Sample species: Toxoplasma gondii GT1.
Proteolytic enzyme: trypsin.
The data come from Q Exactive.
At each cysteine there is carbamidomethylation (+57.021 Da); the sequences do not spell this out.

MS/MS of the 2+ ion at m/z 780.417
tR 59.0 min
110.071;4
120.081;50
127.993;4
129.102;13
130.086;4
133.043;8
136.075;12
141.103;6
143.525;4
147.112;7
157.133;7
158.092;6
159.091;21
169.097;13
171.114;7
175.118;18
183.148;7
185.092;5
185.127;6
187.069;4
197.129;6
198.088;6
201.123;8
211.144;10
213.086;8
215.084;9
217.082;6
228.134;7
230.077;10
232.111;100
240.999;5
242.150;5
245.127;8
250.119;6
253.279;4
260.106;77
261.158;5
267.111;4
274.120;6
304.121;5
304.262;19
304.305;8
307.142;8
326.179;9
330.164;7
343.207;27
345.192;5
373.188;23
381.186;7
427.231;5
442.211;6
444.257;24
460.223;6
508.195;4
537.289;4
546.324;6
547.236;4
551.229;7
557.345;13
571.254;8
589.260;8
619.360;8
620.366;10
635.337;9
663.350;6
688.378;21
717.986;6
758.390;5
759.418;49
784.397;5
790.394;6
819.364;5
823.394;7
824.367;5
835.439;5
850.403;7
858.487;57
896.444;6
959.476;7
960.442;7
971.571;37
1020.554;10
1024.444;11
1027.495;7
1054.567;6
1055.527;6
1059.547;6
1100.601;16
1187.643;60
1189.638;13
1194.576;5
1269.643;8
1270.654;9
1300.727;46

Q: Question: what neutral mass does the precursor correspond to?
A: The calculation (m/z − 1.00728) × 2 returns 1558.819 Da.

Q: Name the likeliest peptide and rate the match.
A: CVISEIVAMLTPAR
Est. probability: 99%

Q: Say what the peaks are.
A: 175.118 -> y1, 343.207 -> y3, 444.257 -> y4, 557.345 -> y5, 688.378 -> y6, 759.418 -> y7, 858.487 -> y8, 971.571 -> y9, 1100.601 -> y10, 1187.643 -> y11, 1300.727 -> y12, 260.106 -> b2, 373.188 -> b3, 460.223 -> b4, 589.260 -> b5, 158.092 -> y1-NH3, 326.179 -> y3-NH3, 427.231 -> y4-NH3, 442.211 -> b4-H2O, 571.254 -> b5-H2O, 133.043 -> a1, 232.111 -> a2, 345.192 -> a3, 141.103 -> internal-PA-CO, 169.097 -> internal-PA, 171.114 -> internal-VA, 201.123 -> internal-IS, 217.082 -> internal-SE, 330.164 -> internal-ISE

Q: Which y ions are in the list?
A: y1, y3, y4, y5, y6, y7, y8, y9, y10, y11 and y12.